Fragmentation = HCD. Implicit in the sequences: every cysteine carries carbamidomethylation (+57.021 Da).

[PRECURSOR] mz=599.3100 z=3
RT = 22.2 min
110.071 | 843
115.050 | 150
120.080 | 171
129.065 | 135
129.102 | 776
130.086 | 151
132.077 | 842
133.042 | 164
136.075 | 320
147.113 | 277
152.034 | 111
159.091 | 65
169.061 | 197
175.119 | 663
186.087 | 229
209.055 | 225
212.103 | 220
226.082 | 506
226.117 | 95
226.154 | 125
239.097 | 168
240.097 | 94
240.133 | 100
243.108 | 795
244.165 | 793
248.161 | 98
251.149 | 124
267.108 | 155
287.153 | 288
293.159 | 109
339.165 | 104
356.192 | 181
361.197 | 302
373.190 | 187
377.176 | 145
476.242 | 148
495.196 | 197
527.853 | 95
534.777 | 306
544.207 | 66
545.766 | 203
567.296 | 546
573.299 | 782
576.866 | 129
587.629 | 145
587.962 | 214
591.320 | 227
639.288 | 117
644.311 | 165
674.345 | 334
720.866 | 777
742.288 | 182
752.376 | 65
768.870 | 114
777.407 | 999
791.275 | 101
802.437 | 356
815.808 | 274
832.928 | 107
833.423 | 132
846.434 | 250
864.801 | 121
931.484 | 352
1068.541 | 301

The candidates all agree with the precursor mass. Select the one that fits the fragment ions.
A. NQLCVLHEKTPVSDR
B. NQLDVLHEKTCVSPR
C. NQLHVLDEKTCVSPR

Candidate A. Matched b and y ions by option: 15 for A, 5 for B and 5 for C.

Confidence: confident
Fragment annotation: {"y13^2+": 777.407, "immonium H": 110.071, "b2": 243.108, "y5": 573.299, "y12^2+": 720.866, "y1": 175.119, "b2-NH3": 226.082, "y7": 802.437, "y8": 931.484, "y6": 674.345, "y9^2+": 534.777, "y9": 1068.541, "y5^2+": 287.153, "y10^2+": 591.320, "internal LCV": 373.190, "b3": 356.192, "immonium C(cam)": 133.042, "internal HE": 267.108, "y4": 476.242, "y3": 377.176, "y14-NH3^2+ isotope": 833.423, "internal LH": 251.149, "y14-NH3^2+": 832.928, "b3-NH3": 339.165}